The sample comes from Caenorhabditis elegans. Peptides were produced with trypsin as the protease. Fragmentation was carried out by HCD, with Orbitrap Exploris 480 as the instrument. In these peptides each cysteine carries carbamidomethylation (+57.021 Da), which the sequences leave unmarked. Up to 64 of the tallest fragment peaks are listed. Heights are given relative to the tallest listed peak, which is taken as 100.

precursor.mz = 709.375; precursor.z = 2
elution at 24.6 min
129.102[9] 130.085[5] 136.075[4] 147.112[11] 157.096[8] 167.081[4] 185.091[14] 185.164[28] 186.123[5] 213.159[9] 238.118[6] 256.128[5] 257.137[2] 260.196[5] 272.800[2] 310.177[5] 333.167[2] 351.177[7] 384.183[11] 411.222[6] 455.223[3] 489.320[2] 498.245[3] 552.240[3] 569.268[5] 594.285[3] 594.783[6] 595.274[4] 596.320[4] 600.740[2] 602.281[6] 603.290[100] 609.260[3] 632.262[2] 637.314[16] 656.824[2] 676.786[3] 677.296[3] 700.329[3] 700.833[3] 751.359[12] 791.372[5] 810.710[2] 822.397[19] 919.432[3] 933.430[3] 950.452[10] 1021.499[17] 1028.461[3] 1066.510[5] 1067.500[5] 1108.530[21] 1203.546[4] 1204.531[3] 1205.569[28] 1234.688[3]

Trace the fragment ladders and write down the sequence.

Neutral mass 1416.735 Da (precursor m/z 709.375, 2+).

y series read C-terminus first; origin at water plus a proton (19.018):
y1 147.112: +128.094 = K
y2 310.177: +163.065 = Y
y3 411.222: +101.045 = T
y5 637.314: +226.092 = possibly E + P
y6 751.359: +114.045 = N
y7 822.397: +71.038 = A
y8 950.452: +128.055 = Q
y9 1021.499: +71.047 = A
y10 1108.530: +87.031 = S
y11 1205.569: +97.039 = P
Intact peptide (MH+) less the final y ion: 212.17 = a gap, left open

So far the sequence reads <212.17>PSAQAN<226.092>TYK, with masses in place of the unread parts.

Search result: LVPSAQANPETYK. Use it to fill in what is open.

- LV: calculated 212.152, observed 212.17
- PE: calculated 226.095, observed 226.092
Whole peptide: calculated 1416.725 Da, measured 1416.735.

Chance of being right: 90%
Labelled peaks:
y1-H2O 129.102
y1-NH3 130.085
imm(Y) 136.075
y1 147.112
int(PS-CO) 157.096
int(PS-H2O) 167.081
int(PS) 185.091
a2 185.164
b2 213.159
int(PSA-H2O) 238.118
int(PSA) 256.128
y2 310.177
int(PSAQ) 384.183
y3 411.222
int(PSAQA) 455.223
int(PSAQAN) 569.268
y11-H2O++ 594.285
y11-NH3++ 594.783
y11++ 603.290
y5 637.314
y6 751.359
y7 822.397
y8-NH3 933.430
y8 950.452
y9 1021.499
y10 1108.530
y11 1205.569